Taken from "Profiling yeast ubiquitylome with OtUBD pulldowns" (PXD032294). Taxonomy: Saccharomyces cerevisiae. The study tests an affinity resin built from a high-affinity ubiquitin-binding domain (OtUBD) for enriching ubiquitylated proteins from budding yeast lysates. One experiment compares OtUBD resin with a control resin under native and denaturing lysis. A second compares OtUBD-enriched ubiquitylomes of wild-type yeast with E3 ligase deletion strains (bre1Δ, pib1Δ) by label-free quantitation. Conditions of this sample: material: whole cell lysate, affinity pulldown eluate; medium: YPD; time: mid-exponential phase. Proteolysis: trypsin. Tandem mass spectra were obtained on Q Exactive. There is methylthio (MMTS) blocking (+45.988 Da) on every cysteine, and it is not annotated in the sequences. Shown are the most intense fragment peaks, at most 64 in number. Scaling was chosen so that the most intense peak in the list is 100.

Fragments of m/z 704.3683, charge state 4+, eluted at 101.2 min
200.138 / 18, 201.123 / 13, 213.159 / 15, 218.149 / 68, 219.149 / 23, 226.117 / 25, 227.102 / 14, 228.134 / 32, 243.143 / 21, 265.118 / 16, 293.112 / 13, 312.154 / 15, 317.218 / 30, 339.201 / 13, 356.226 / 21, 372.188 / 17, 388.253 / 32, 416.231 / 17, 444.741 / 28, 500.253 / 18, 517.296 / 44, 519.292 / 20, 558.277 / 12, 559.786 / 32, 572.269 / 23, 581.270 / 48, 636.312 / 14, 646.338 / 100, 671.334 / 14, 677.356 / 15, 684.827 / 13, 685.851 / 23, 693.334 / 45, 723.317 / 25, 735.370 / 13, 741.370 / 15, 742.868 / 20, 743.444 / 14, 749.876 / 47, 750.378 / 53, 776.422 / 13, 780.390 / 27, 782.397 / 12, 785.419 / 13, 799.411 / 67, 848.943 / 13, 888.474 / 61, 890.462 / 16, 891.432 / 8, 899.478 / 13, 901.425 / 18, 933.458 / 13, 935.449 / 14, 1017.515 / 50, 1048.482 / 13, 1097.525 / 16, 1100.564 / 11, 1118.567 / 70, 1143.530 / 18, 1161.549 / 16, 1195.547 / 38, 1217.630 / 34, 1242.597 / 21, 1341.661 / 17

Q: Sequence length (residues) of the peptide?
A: A total of 24 residues.

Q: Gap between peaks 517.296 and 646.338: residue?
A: The gap equals 129.042 and corresponds to glutamate (E), which has a residue mass of 129.043.

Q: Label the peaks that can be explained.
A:
y2+: 218.15
y3+: 317.22
y4+: 388.25
y5+: 517.30
y6+: 646.34
y7+: 888.47
y7++: 444.74
y8+: 1017.52
y9+: 1118.57
y9++: 559.79
y10+: 1217.63
b2+: 228.13
b3+: 356.23
b4+: 519.29
b6+: 735.37
b10+: 1143.53
b10++: 572.27
b12++: 693.33
b13++: 749.88
b13+++: 500.25
b14++: 799.41
b15++: 848.94
b16++: 899.48
y2-NH3+: 201.12
y9-H2O+: 1100.56
b3-NH3+: 339.20
b12-NH3++: 684.83
b13-NH3++: 741.37
b16-H2O++: 890.46
a2+: 200.14
LV internal: 213.16
NK internal: 243.14
YE-CO internal: 265.12
YE internal: 293.11
EK[GG] internal: 372.19
PSHIEL internal: 677.36
b13++ 13C: 750.38

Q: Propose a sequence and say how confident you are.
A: INKYESSPSHIELVVTEK[GG]EEAVAK [very likely]

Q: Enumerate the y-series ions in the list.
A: y2, y3, y4, y5, y6, y7, y8, y9 and y10.

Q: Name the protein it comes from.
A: Large ribosomal subunit protein uL22A (RPL17A, P05740), residues 136 to 159; the same sequence is also encoded elsewhere (other genes: 1).

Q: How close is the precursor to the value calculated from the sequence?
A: theoretical_mz=704.3685; error=-0.2 ppm.

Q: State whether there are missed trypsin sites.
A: 1 missed, following K3.